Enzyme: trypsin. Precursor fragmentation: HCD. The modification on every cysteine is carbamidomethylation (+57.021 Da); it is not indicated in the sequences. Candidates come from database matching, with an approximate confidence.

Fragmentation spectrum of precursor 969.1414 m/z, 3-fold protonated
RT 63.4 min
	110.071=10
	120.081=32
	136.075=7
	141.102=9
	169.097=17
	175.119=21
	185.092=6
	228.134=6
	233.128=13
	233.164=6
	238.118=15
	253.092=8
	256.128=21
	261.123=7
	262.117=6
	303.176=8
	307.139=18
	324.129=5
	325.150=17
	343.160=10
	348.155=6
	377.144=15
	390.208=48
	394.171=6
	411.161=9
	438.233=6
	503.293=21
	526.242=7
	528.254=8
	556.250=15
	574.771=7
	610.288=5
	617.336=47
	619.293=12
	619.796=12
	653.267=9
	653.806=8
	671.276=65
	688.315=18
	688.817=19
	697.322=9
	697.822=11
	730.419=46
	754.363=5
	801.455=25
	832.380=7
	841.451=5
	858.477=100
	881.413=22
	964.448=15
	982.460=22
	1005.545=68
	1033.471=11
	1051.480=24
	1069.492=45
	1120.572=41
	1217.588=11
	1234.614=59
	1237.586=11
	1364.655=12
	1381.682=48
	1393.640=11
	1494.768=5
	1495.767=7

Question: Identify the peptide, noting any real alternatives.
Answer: PYSAHDPLTSPASSLFNDFGALNISQR, 0.98

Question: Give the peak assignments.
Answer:
| m/z | ion |
|---|---|
| 110.071 | Imm-H |
| 120.081 | Imm-F |
| 136.075 | Imm-Y |
| 141.102 | internal PA-CO |
| 169.097 | internal PA |
| 175.119 | y_1 |
| 185.092 | internal SP |
| 228.134 | internal LN |
| 233.128 | a_2 |
| 238.118 | internal SPA-H2O |
| 253.092 | internal HD |
| 256.128 | internal SPA |
| 261.123 | b_2 |
| 262.117 | internal FN |
| 303.176 | y_2 |
| 324.129 | internal AHD |
| 343.160 | internal SPAS |
| 348.155 | b_3 |
| 377.144 | internal FND |
| 390.208 | y_3 |
| 411.161 | internal SAHD |
| 503.293 | y_4 |
| 526.242 | b_10-H2O++ |
| 528.254 | a_5 |
| 556.250 | b_5 |
| 574.771 | b_11-H2O++ |
| 610.288 | b_12-H2O++ |
| 617.336 | y_5 |
| 619.293 | b_12++ |
| 619.796 | b_12++ 13C |
| 653.267 | b_6-H2O |
| 653.806 | b_13-H2O++ |
| 671.276 | b_6 |
| 697.322 | b_14-H2O++ |
| 697.822 | b_14-H2O++ 13C |
| 730.419 | y_6 |
| 801.455 | y_7 |
| 841.451 | y_8-NH3 |
| 858.477 | y_8 |
| 881.413 | b_8 |
| 964.448 | b_9-H2O |
| 982.460 | b_9 |
| 1005.545 | y_9 |
| 1051.480 | b_10-H2O |
| 1069.492 | b_10 |
| 1120.572 | y_10 |
| 1217.588 | y_11-NH3 |
| 1234.614 | y_11 |
| 1237.586 | b_12 |
| 1364.655 | y_12-NH3 |
| 1381.682 | y_12 |
| 1393.640 | b_14-H2O |
| 1494.768 | y_13 |
| 1495.767 | y_13 13C |

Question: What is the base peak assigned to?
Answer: m/z 858.477 is assigned as y_8, that is, the last 8 residues (GALNISQR), charge 1+.

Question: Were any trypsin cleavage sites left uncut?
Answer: Zero missed sites.

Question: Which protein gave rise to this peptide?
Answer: PAN2-PAN3 deadenylation complex subunit PAN3 (PAN3, Q58A45), residues 202 to 228.

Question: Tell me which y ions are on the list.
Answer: y1, y2, y3, y4, y5, y6, y7, y8, y9, y10, y11, y12 and y13.